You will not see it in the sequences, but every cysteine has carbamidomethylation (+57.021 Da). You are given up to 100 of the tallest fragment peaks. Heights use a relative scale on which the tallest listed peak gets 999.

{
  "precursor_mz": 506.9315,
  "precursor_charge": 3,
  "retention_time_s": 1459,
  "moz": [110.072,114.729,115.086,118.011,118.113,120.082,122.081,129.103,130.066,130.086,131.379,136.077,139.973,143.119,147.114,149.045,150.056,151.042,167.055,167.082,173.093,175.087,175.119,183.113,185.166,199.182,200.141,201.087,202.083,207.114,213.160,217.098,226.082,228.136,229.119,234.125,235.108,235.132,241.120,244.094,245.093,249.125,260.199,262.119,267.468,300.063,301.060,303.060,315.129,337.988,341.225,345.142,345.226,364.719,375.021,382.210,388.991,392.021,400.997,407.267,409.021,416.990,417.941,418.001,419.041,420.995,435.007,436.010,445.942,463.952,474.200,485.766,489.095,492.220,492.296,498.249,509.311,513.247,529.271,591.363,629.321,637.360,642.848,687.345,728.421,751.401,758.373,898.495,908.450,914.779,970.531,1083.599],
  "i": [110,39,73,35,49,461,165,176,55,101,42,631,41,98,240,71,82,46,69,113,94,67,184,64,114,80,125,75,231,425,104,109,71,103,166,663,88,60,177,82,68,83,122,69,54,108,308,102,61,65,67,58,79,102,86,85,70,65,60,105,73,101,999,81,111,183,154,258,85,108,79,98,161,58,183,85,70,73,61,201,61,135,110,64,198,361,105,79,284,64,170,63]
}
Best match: AYSNLGNAHVFLGR
ID confidence: 0.99
Formula: C68H103N21O19
Theoretical neutral mass: 1517.7739 Da
Precursor error: -0.8 ppm
Matched intensity: 26%
Backbone bonds with an ion: 8 of 13
Protein match: G-protein-signaling modulator 1 (GPSM1, Q86YR5)
Precursor neutral mass: 1517.773 Da
Order not fixed by the main ion series: A1-Y2, S3-N4, G6-A8, L12-G13
Fragment annotation: 110.072 -> H immonium; 120.082 -> F immonium; 136.077 -> Y immonium; 175.119 -> y1; 207.114 -> a2; 217.098 -> b2-H2O; 235.108 -> b2; 345.226 -> y3; 364.719 -> y6²⁺; 485.766 -> y9²⁺; 492.296 -> y4; 591.363 -> y5; 642.848 -> y12²⁺; 728.421 -> y6; 970.531 -> y9; 1083.599 -> y10

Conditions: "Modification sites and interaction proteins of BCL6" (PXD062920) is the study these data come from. Source organism: Homo sapiens. Sample details: material: BCL6 immunocomplex gel band; extract: BCL6 immunoprecipitation, in-gel trypsin digest; treatment: bait: BCL6. Proteins were subjected to digestion with trypsin. The peptide ions were fragmented by HCD; the mass spectrometer was Orbitrap Fusion Lumos.